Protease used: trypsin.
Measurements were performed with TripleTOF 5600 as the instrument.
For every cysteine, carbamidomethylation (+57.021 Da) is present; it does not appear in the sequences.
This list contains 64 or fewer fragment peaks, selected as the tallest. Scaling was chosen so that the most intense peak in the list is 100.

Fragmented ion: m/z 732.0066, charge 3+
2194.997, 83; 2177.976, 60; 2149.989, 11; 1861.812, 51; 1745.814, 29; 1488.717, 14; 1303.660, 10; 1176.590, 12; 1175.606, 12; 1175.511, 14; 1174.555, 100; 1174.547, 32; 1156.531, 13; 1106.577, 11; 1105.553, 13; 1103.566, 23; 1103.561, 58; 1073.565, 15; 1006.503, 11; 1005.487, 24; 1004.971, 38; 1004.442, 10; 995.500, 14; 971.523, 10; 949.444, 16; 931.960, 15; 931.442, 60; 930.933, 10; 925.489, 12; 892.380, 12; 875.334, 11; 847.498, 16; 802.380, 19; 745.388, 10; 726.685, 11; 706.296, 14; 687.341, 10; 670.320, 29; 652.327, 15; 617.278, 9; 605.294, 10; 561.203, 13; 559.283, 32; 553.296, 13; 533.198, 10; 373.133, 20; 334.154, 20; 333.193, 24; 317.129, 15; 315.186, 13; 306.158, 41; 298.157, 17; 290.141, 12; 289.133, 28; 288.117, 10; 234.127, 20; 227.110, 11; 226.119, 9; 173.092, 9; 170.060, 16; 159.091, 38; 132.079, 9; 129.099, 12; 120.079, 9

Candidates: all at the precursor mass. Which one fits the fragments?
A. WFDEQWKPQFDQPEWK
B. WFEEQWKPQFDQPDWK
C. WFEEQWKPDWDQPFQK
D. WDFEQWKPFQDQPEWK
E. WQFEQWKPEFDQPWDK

Candidate A, WFDEQWKPQFDQPEWK. b and y ions matched to peaks: 13 for A, 4 for B, 2 for C, 10 for D and 1 for E.

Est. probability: 0.99
Peak assignments: 1174.56 is y9, 931.44 is y7-18, 1861.81 is b14, 306.16 is a2, 159.09 is immonium W, 559.28 is y4, 670.32 is y5-17, 1745.81 is y13, 333.19 is y2, 373.13 is internal DEQ, 334.15 is b2, 802.38 is y6, 949.44 is y7, 706.30 is b5, 1488.72 is y11, 1156.53 is y9-18, 892.38 is b6, 875.33 is b6-17, 930.93 is y14^2+, 687.34 is y5, 226.12 is internal PQ, 120.08 is immonium F